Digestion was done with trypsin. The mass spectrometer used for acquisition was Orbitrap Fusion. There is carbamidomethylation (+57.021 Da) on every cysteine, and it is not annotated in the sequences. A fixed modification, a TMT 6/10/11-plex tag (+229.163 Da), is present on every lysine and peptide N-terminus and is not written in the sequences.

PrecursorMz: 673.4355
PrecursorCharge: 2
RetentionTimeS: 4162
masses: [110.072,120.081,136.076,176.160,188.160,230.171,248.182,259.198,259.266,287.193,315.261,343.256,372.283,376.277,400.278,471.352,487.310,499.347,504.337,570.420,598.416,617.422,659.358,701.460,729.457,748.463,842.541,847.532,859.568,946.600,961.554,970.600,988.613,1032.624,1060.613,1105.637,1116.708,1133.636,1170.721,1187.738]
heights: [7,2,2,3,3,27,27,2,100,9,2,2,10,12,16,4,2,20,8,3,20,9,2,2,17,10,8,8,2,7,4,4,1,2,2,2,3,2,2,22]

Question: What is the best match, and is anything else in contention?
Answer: GIVVMLQK
Certainty: 0.99

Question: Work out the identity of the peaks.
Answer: intact tag 230.171, a1 259.198, b1 287.193, a2 372.283, y1 376.277, b2 400.278, a3 471.352, y2-NH3 487.310, b3 499.347, y2 504.337, a4 570.420, b4 598.416, y3 617.422, a5 701.460, b5 729.457, y4 748.463, b6 842.541, y5 847.532, y6 946.600, b7 970.600

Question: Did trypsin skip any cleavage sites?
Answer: No site was missed.